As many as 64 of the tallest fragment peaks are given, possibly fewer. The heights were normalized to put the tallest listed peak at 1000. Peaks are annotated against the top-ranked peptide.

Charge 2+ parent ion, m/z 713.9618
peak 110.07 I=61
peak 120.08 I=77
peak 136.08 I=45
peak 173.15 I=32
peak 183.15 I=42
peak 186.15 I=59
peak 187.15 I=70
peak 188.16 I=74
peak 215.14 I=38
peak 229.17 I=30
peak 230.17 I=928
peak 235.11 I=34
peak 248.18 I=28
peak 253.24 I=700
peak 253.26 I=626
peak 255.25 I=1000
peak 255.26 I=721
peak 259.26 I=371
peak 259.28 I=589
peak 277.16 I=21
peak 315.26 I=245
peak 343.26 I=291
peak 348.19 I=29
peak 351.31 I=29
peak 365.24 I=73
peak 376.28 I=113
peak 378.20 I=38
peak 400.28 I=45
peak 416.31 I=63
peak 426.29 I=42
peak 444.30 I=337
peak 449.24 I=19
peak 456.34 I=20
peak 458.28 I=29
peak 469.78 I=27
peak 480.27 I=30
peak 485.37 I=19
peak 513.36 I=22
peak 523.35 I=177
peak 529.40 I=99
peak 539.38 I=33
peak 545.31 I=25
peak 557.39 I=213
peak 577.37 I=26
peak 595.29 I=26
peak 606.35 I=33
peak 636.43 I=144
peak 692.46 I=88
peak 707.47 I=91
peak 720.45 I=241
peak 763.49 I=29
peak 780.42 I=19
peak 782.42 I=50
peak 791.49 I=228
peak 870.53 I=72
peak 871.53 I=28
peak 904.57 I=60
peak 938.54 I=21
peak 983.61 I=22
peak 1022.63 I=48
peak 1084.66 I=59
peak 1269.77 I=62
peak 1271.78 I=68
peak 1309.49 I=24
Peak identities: 376.28 = y1 +K(tmt); 523.35 = y2 +F; 636.43 = y3 +L; 707.47 = y4 +A; 870.53 = y5 +Y; 1084.66 = y7 +TI; 343.26 = b1 +(tmt)-L; 444.30 = b2 +T; 557.39 = b3 +I; 720.45 = b4 +Y; 791.49 = b5 +A; 904.57 = b6 +L; 426.29 = b2-H2O; 539.38 = b3-H2O; 315.26 = a1; 416.31 = a2; 529.40 = a3; 692.46 = a4; 348.19 = int IYA; 378.20 = int TIY; 449.24 = int TIYA; 120.08 = Imm-F; 136.08 = Imm-Y; 230.17 = tag ion
Potential peptides:
1. (tmt)-LTIYALFK(tmt): 0.99
Calculated monoisotopic mass: 1425.9001 Da | Mass error: +6.3 ppm | Matched intensity: 41% | Cleavages seen: 7 of 7 | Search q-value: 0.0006 | Protein: Peroxisomal 3,2-trans-enoyl-CoA isomerase (MGAL_10B014158, A0A8B6FNX0) | Organism: Mytilus galloprovincialis | Measured neutral mass: 1425.909 Da | Stretches of unproven order: none

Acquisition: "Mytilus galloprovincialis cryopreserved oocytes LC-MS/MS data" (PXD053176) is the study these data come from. The sample was sourced from Mytilus galloprovincialis. Recorded for this sample: material: oocytes; multiplexed conditions: seawater control, DMSO 1.5 M, ethylene glycol 1.5 M, each cryoprotectant with flash freezing or monitored slow freezing; fraction: 8. Proteolysis was carried out with trypsin. Measured on LTQ Orbitrap Elite.